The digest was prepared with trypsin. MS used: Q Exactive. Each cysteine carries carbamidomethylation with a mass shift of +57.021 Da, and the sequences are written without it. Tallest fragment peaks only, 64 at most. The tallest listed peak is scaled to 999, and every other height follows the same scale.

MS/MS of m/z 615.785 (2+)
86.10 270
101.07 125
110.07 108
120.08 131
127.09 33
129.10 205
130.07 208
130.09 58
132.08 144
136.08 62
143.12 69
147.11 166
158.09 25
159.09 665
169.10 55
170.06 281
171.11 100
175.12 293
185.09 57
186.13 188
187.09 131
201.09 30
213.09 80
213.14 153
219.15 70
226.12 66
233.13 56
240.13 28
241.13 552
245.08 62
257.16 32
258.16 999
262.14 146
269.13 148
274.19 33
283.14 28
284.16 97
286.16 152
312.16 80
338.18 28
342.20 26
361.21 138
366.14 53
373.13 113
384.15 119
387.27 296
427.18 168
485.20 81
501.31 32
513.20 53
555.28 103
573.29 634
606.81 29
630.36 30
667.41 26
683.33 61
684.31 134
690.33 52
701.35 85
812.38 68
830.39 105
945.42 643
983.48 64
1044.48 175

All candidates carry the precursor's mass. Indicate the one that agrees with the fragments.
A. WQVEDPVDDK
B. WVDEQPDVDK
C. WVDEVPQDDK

Option: B; peptide: WVDEQPDVDK.

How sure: high
Fragment annotation:
101.07 → Imm-Q
129.10 → y1-H2O
130.09 → y1-NH3
147.11 → y1
159.09 → Imm-W
185.09 → int. PD-CO
213.09 → int. PD
226.12 → int. QP
245.08 → int. DE
258.16 → a2
262.14 → y2
286.16 → b2
312.16 → int. PDV
361.21 → y3
373.13 → int. DEQ
427.18 → int. PDVD
555.28 → y5-H2O
573.29 → y5
683.33 → y6-H2O
684.31 → y6-NH3
701.35 → y6
812.38 → y7-H2O
830.39 → y7
945.42 → y8
1044.48 → y9